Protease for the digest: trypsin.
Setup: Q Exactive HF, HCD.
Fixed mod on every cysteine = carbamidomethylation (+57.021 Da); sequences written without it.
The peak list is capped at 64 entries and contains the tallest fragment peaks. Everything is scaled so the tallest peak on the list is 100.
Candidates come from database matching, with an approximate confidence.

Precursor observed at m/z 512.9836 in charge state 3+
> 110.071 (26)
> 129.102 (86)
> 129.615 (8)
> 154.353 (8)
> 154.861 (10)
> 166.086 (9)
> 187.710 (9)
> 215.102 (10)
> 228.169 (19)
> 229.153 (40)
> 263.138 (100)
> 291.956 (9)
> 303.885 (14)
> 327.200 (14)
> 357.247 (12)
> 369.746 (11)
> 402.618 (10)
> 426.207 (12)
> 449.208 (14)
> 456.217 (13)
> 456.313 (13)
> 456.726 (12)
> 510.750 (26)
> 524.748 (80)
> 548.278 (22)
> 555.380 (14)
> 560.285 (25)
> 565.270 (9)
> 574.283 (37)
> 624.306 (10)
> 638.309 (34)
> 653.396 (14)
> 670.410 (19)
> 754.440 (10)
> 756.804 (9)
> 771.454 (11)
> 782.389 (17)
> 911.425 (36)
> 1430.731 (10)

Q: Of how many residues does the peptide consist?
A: Peptide length = 14 residues.

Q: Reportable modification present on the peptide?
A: No modifications to list.

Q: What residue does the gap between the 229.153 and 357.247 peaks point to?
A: The residue matching the gap of 128.094 is lysine (K), residue mass 128.095.

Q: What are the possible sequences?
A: LKKPADITDVVKPI (0.99)

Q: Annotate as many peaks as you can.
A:
229.15 y2
327.20 b6^2
357.25 y3
456.31 y4
555.38 y5
653.40 b6
670.41 y6
771.45 y7

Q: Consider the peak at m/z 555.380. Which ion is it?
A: The signal at m/z 555.380 corresponds to y5, namely the last 5 residues (VVKPI), charge 1+.

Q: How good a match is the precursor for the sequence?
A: The m/z should be 512.9835 in theory, so the error is +0.2 ppm.

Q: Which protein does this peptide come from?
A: Kallikrein 1-related peptidase b5 (Klk1b5, P15945, Mus musculus), residues 126 to 139 (shared; other genes: 2).